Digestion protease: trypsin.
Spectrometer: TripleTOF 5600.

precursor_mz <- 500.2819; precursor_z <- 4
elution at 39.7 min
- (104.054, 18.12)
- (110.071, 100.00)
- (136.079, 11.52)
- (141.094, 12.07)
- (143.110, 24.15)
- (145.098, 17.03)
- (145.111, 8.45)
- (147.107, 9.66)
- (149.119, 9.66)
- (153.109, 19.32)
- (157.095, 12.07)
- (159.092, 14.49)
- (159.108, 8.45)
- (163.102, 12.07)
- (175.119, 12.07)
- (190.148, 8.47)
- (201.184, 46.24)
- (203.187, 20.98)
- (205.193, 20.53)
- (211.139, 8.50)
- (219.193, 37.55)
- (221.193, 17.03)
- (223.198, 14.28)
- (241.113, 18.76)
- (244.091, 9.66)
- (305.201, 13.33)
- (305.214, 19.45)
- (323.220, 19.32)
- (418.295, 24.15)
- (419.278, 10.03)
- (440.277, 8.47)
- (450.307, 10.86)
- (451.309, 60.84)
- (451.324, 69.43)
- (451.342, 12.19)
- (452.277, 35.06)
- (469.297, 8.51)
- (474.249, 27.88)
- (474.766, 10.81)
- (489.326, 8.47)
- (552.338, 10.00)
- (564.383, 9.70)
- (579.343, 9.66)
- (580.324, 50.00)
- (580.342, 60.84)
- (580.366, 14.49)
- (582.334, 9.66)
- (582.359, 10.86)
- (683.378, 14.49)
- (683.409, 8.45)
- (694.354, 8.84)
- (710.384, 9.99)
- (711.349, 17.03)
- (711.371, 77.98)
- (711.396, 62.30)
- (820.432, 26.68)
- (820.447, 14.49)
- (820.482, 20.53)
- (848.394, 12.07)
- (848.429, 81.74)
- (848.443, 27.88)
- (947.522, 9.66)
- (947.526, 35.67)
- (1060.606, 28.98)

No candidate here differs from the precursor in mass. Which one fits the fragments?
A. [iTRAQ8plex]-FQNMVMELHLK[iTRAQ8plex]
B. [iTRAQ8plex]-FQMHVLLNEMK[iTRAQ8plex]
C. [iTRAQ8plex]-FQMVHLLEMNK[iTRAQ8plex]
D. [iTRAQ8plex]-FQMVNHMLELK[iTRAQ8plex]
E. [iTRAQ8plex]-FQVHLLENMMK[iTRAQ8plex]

[iTRAQ8plex]-FQMHVLLNEMK[iTRAQ8plex], candidate B.

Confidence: confident
Ion assignments: immonium H (110.071); b3 (711.371); y1 (451.324); y3 (711.396); b2 (580.342); b1 (452.277); b6 (1060.606); b5++ (474.249); b4 (848.443); whole tag (305.214); immonium M (104.054); a3 (683.378); a4 (820.447); y2 (582.359); a2 (552.338); b5 (947.522); b3-NH3 (694.354)